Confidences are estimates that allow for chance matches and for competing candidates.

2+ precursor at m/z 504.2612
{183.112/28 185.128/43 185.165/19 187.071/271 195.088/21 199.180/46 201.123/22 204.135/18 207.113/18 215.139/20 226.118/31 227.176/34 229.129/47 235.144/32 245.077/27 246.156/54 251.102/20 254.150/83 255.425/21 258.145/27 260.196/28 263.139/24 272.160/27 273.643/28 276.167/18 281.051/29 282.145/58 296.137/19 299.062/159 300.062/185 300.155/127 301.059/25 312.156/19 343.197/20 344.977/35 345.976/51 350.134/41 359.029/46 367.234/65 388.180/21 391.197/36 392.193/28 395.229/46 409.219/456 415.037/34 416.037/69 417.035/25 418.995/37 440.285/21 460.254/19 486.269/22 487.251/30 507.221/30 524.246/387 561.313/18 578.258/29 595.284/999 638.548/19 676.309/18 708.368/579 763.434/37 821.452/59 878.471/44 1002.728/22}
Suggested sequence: EGLLADYAR - 0.99
Molecular formula: C44H70N12O15
Monoisotopic mass: 1006.5084 Da
Precursor error: -0.5 ppm
Explained intensity: 68%
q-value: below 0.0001
Protein match: Phosphopantetheine adenylyltransferase (coaD, Q8KDS9)
Taxon: Chlorobaculum tepidum
Observed mass: 1006.508 Da
Ion assignments: 185.128 is internal-LA, 187.071 is b2, 199.180 is internal-LL-CO, 227.176 is internal-LL, 229.129 is y2-NH3, 246.156 is y2, 272.160 is a3, 282.145 is b3-H2O, 300.155 is b3, 350.134 is internal-ADY, 392.193 is y3-NH3, 395.229 is b4-H2O, 409.219 is y3, 507.221 is y4-NH3, 524.246 is y4, 578.258 is y5-NH3, 595.284 is y5, 708.368 is y6, 821.452 is y7, 878.471 is y8

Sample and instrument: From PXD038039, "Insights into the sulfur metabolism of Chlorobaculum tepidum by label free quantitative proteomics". Organism: Chlorobaculum tepidum TLS. Lysis in S-TRAP buffer, TCEP/IAA, S-TRAP digestion, C18 desalting; nanoLC (C18, 45 min gradient for globules, 180 min for cells) on Orbitrap Fusion Lumos, DDA, HCD. Sample conditions: material: whole cell lysate; time: 20 hours post incubation. Proteolysis: trypsin. Fragmentation | HCD.